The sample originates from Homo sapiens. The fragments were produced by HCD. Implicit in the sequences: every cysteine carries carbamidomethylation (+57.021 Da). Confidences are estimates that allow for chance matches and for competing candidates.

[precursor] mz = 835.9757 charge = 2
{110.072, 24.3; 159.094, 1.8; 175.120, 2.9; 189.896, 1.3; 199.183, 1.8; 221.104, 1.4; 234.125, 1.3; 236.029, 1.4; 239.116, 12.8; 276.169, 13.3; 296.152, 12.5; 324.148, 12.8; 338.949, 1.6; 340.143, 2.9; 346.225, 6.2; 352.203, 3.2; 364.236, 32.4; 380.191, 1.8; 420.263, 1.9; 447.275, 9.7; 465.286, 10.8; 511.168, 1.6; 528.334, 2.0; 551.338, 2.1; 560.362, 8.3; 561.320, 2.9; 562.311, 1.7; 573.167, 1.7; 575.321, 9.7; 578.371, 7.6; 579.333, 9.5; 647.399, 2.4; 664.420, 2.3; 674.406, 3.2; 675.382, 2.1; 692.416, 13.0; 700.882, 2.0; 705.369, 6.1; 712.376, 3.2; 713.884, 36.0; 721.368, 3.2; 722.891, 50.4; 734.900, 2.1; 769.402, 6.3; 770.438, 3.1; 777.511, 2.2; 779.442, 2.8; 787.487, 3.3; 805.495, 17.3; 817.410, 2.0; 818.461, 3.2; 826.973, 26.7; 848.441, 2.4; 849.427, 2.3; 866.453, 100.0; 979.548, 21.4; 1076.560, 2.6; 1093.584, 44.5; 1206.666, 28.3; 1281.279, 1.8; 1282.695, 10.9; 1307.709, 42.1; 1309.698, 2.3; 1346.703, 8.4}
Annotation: y8 = 866.453; y13(2+) = 722.891; y10 = 1093.584; y12 = 1307.709; y13-H2O(2+) = 713.884; b3 = 364.236; y11 = 1206.666; precursor-H2O(2+) = 826.973; imm(H) = 110.072; y9 = 979.548; b7 = 805.495; y2 = 276.169; b6 = 692.416; internal-HT = 239.116; b4 = 465.286; y5 = 575.321; b4-H2O = 447.275; b5-H2O = 560.362; b5 = 578.371; y7 = 769.402; b3-H2O = 346.225; b7-H2O = 787.487; y6 = 712.376; b6-H2O = 674.406; internal-LHT = 352.203; y14-H2O(2+) = 770.438; y1 = 175.120; y14(2+) = 779.442; y10-NH3 = 1076.560; y8-H2O = 848.441; y8-NH3 = 849.427; a6 = 664.420; b6-NH3 = 675.382; a2 = 199.183; internal-HT-H2O = 221.104
Proposed peptide: LLHTLNLPGHGLETR (prob. 99%)
Modified residues: none
Mass error: +6.3 ppm
Matched intensity: 84%
Bonds covered: 12 of 14
Taxon: Homo sapiens